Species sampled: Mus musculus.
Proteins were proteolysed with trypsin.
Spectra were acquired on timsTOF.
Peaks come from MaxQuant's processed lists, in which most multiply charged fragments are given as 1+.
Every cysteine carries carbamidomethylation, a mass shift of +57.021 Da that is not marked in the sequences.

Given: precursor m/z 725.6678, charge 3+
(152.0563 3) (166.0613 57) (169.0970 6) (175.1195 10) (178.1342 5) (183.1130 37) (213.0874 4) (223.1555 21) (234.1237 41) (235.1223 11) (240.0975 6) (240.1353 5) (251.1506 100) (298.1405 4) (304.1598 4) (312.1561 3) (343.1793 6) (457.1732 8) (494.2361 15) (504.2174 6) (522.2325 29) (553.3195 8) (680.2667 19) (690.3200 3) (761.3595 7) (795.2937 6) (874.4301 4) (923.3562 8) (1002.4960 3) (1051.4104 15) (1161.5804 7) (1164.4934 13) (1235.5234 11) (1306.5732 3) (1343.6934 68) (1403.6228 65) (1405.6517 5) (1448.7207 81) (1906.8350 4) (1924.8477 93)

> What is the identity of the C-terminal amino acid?
Arginine [R].

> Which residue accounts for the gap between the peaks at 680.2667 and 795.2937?
The gap comes to 115.0270. The residue that fits is aspartate (D), residue mass 115.0269.

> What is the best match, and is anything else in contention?
IHPEASHPAAIQQDSCEER (firm, 99%)

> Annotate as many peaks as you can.
b2	251.15
y17	1924.85
y12	1403.62
PEASH internal	522.23
a2	223.16
y5	680.27
y8	1051.41
y9	1164.49
y10	1235.52
y1	175.12
y7	923.36
y6	795.29
PA internal	169.10
PAA internal	240.14
y17-H2O	1906.84
PEA internal	298.14
y2	304.16
y11	1306.57